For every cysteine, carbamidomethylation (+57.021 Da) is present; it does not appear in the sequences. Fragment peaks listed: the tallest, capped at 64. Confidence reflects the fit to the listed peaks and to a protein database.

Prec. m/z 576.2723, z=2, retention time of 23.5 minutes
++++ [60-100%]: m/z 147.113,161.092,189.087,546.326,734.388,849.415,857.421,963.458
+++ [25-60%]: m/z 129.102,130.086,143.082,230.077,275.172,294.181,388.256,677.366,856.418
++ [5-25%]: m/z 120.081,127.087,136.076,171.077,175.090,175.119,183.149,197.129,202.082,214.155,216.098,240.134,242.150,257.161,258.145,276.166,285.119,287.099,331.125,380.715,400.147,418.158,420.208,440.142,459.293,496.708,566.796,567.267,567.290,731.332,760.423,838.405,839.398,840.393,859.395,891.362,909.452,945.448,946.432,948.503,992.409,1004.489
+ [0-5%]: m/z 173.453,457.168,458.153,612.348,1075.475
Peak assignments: 147.11 is y1+ +K, 275.17 is y2+ +Q, 388.26 is y3+ +L, 459.29 is y4+ +A, 546.33 is y5+ +S, 677.37 is y6+ +M, 734.39 is y7+ +G, 849.42 is y8+ +D, 963.46 is y9+ +N, 189.09 is b2+ +ST, 418.16 is b4+ +ND, 129.10 is y1-H2O+, 130.09 is y1-NH3+, 257.16 is y2-H2O+, 258.15 is y2-NH3+, 945.45 is y9-H2O+, 946.43 is y9-NH3+, 171.08 is b2-H2O+, 285.12 is b3-H2O+, 400.15 is b4-H2O+, 457.17 is b5-H2O+, 458.15 is b5-NH3+, 161.09 is a2+, 567.27 is prec-H2O++, 202.08 is int(ND-CO), 214.16 is int(LQ-CO), 216.10 is int(TN), 230.08 is int(ND), 242.15 is int(LQ), 287.10 is int(NDG), 331.13 is int(TND)
Candidate: STNDGMSALQK
How sure: very strong
Formula: C45H78N14O19S; Theoretical neutral mass: 1150.5288 Da; Mass error: +1.0 ppm; Cleavages seen: 9 of 10; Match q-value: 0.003; Taxon: Sulfurospirillum multivorans; Specificity: one end was not made by the enzyme

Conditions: Species in the dataset: Sulfurospirillum multivorans and Sulfurospirillum cavolei NBRC 109482. Proteomics of Sulfurospirillum multivorans and Sulfurospirillum cavolei to study fermentative hydrogen production. Cells were grown on pyruvate alone (fermentation) or pyruvate with fumarate as electron acceptor (respiration), and their proteomes were compared to identify the hydrogenase and enzymes involved in fermentation. Conditions of this sample: material: cells; extract: crude extract, short SDS gel cleanup. The proteins had been digested by trypsin. Instrument = Orbitrap Fusion; fragmentation = HCD.